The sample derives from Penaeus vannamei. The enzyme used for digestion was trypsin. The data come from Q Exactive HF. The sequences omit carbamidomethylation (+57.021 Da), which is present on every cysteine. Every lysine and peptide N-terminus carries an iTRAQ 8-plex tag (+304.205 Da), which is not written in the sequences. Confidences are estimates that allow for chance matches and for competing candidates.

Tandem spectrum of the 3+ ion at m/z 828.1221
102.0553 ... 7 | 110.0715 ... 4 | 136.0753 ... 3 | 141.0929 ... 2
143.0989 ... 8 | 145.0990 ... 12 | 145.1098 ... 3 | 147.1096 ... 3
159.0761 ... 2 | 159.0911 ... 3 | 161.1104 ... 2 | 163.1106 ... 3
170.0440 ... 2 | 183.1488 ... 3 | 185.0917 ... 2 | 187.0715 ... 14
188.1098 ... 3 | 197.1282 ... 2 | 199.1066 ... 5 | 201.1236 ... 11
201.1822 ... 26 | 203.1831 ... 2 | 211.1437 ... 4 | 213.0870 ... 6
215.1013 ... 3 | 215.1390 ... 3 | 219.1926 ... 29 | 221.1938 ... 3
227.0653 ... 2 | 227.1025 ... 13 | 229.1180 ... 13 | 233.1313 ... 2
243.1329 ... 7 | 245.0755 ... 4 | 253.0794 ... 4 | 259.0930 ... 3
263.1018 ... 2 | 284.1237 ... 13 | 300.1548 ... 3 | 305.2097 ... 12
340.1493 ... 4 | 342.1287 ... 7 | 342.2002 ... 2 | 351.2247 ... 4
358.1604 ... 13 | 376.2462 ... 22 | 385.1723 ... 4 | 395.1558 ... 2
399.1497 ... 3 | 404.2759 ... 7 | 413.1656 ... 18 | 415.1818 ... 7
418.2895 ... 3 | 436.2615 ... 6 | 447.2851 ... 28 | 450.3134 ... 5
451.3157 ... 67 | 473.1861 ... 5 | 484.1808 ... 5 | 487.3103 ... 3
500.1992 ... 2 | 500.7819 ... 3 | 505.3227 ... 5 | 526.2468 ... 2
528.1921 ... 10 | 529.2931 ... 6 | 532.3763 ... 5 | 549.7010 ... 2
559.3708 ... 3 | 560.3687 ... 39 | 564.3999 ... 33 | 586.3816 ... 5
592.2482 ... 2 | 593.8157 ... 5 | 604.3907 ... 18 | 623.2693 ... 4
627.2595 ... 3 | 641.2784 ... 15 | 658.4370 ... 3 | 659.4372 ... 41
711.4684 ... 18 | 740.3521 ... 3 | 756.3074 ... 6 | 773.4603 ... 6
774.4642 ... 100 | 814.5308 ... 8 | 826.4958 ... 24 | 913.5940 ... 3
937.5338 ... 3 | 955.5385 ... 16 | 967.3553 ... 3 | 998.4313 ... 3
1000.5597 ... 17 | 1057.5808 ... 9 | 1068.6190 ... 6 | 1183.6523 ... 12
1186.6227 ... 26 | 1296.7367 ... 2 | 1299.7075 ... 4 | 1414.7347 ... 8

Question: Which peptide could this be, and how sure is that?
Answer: AAIVDPEGEIDLEDFLK, 0.99

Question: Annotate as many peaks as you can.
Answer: imm. E 102.06; int. EG-CO 159.08; int. DP-CO 185.09; int. EG 187.07; int. PE-CO 199.11; int. ID-CO 201.12; int. DP 213.09; int. VD 215.10; int. EI-CO 215.14; int. ED-H2O 227.07; int. PE 227.10; int. ID 229.12; int. EI 243.13; int. ED 245.08; int. DF 263.10; int. PEG 284.12; int. GEI 300.15; cleaved tag 305.21; int. EID-H2O 340.15; int. DPE 342.13; int. IDL 342.20; int. EID 358.16; b1 376.25; int. DPEG 399.15; int. PEGE 413.17; int. GEID 415.18; b2 447.29; y1 451.32; int. DLED 473.19; int. PEGEI 526.25; a3 532.38; b3 560.37; y2 564.40; int. PEGEID 641.28; b4 659.44; y3 711.47; b5 774.46; y4 826.50; y5-H2O 937.53; y5 955.54; b7 1000.56; b8 1057.58; y6 1068.62; y7 1183.65; b9 1186.62; y8 1296.74; b10 1299.71; b11 1414.73

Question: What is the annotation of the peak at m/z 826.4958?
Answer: At m/z 826.4958: y4, corresponding to the last 4 residues (DFLK), charge 1+.